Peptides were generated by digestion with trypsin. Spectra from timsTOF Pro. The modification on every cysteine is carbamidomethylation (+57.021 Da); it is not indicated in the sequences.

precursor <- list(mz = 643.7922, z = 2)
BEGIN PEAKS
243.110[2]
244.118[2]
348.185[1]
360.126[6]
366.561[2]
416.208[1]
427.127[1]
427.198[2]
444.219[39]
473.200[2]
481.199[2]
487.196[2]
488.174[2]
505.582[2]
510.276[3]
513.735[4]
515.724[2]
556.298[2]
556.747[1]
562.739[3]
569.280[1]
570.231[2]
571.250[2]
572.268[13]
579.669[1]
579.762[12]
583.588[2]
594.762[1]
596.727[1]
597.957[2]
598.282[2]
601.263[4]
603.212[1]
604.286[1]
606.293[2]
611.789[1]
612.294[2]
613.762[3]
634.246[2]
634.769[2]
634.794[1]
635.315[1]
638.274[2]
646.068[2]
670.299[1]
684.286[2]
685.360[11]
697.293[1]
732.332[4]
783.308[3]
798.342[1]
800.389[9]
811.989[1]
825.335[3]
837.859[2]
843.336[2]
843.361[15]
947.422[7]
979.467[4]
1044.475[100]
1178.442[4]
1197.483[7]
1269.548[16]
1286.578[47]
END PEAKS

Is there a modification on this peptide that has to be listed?
Yes. Reportable: oxidation on M5.

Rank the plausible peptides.
AGNPM[Oxidation]DLQPGDR
Confidence in the match: almost certain, 99%

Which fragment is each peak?
243.110 b3; 444.219 y4; 487.196 b5; 513.735 y9-H2O 2+; 571.250 y10-NH3 2+; 579.762 y10 2+; 601.263 internal PM[Oxidation]DLQ; 611.789 precursor-CH4SO 2+; 685.360 y6; 697.293 b7-H2O; 800.389 y7; 843.361 b8; 947.422 y8; 1044.475 y9; 1286.578 precursor